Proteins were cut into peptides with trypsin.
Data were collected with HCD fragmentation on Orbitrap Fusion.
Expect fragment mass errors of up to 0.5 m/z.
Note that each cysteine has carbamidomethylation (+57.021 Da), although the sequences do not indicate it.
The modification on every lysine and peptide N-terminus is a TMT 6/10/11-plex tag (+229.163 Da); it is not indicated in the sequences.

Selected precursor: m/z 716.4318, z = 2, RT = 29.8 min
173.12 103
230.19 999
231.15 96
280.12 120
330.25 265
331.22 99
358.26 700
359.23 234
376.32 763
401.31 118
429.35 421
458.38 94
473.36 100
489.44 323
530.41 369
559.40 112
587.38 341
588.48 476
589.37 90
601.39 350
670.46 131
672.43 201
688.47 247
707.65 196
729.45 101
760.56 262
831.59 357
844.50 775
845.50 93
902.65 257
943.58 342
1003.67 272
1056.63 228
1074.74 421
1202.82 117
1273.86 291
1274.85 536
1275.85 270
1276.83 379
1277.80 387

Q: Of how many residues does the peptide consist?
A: Its length is 10 residues.

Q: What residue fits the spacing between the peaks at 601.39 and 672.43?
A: The spacing comes out at 71.04. That corresponds to alanine (A), residue mass 71.04.

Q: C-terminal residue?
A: Lysine, K.

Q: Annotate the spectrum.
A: 376.32 (y1 +K) | 489.44 (y2 +I) | 588.48 (y3 +V) | 760.56 (y5 +GD) | 831.59 (y6 +A) | 902.65 (y7 +A) | 1003.67 (y8 +T) | 1074.74 (y9 +A) | 358.26 (b1 +Q) | 429.35 (b2 +A) | 530.41 (b3 +T) | 601.39 (b4 +A) | 672.43 (b5 +A) | 729.45 (b6 +G) | 844.50 (b7 +D) | 943.58 (b8 +V) | 1056.63 (b9 +I) | 330.25 (a1) | 401.31 (a2) | 707.65 (parent-H2O++) | 359.23 (b1 iso1) | 589.37 (y3 iso1) | 845.50 (b7 iso1)

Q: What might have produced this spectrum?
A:
#1 QATAAGDVIK | 99%

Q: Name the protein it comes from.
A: Cytochrome b-c1 complex subunit 2, mitochondrial (UQCRC2, P22695), residues 343 to 352.